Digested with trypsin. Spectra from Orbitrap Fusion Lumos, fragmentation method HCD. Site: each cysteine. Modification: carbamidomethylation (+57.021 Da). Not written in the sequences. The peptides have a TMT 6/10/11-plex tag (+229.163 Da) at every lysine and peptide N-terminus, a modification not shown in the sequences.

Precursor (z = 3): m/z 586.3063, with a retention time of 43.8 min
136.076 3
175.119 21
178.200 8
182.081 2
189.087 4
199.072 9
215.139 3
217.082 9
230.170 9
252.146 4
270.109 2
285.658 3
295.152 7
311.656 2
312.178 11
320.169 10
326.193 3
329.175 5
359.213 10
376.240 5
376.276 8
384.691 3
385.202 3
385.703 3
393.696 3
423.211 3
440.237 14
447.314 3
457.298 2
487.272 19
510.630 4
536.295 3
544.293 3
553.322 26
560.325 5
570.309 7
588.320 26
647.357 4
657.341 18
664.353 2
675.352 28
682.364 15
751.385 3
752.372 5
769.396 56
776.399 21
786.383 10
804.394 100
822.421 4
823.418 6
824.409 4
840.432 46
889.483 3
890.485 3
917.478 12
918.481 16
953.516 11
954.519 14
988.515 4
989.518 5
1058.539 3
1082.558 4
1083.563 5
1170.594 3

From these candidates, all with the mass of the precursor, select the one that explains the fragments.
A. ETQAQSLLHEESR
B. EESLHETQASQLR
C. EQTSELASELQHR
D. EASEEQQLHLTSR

EQTSELASELQHR, choice C.

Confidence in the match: confident, 99%
Labelled peaks:
y1 175.119
internal TS 189.087
internal SE-H2O 199.072
internal SE 217.082
tag ion 230.170
y2-NH3 295.152
y2 312.178
b1 359.213
y6²⁺ 385.202
y3-NH3 423.211
y3 440.237
b2 487.272
y4-NH3 536.295
y4 553.322
a3 560.325
b3-H2O 570.309
b3 588.320
a4 647.357
b4-H2O 657.341
y5-H2O 664.353
b4 675.352
y5 682.364
y6-H2O 751.385
y6-NH3 752.372
y6 769.396
a5 776.399
b5-H2O 786.383
b5 804.394
y7-H2O 822.421
y7 840.432
a6 889.483
a6 isotope 890.485
b6 917.478
y8 953.516
b7 988.515
b7 isotope 989.518
y9 1082.558
y9 isotope 1083.563